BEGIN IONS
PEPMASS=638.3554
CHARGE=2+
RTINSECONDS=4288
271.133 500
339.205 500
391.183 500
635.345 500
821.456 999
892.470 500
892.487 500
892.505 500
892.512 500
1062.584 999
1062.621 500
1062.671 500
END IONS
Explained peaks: y7 at 635.345, y9 +SV at 821.456, y10 +A at 892.487, y12 +GL at 1062.584
ID: VNGLASVFAAGAAK
Posterior probability: 0.90
Mods: none; Formula: C57H94N16O17; Calculated monoisotopic mass: 1274.6983 Da; Precursor mass error: -1.6 ppm; Cleavages seen: 4 of 13; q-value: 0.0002; Protein match: Glycine cleavage system P protein (CHLRE_12g534800v5, A8IVM9); Organism: Chlamydomonas reinhardtii; Precursor neutral mass: 1274.696 Da; Order taken from the database: V1-N2, G3-L4, S6-V7, F8-K14

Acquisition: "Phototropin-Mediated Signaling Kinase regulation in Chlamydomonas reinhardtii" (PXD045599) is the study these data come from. The biological material was derived from Chlamydomonas reinhardtii. Phosphoproteomics of Chlamydomonas reinhardtii wild type and phototropin mutant cells to find kinases in the phototropin signaling pathway. Cells were dark acclimated and then exposed to blue light. The enzyme used for digestion was trypsin. Which instrument? TripleTOF 5600.